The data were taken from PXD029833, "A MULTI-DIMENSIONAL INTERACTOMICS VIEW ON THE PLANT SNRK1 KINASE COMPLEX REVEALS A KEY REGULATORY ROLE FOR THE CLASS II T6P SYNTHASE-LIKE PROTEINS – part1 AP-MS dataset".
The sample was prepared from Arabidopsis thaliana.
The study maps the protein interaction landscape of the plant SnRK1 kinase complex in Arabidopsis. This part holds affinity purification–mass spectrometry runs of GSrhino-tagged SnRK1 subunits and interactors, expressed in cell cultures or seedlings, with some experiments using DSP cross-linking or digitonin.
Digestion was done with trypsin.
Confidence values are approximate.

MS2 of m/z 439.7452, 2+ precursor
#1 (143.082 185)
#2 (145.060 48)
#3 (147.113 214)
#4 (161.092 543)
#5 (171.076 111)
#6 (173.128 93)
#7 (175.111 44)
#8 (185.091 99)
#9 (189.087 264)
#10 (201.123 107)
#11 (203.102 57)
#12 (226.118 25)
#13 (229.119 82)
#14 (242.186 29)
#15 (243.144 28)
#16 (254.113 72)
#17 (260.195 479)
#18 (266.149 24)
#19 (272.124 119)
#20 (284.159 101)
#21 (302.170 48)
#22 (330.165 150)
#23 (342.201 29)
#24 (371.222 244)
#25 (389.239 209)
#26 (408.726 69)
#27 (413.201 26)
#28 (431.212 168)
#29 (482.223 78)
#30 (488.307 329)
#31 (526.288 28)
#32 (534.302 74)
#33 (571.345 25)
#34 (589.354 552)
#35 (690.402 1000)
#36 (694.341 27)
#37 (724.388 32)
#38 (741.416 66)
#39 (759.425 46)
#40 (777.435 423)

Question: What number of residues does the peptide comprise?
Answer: Its length is 8 residues.

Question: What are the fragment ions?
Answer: y1 +K = 147.113; y2 +I = 260.195; y3 +E = 389.239; y5 +LS = 589.354; y7 +TS = 777.435; b2 +TT = 203.102; y2-H2O = 242.186; y5-H2O = 571.345; y7-H2O = 759.425; b2-H2O = 185.091; b3-H2O = 272.124; int(TSL-H2O) = 284.159; int(TSL) = 302.170; int(LSE) = 330.165

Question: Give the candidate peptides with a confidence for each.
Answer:
- TTSLSEIK (98%)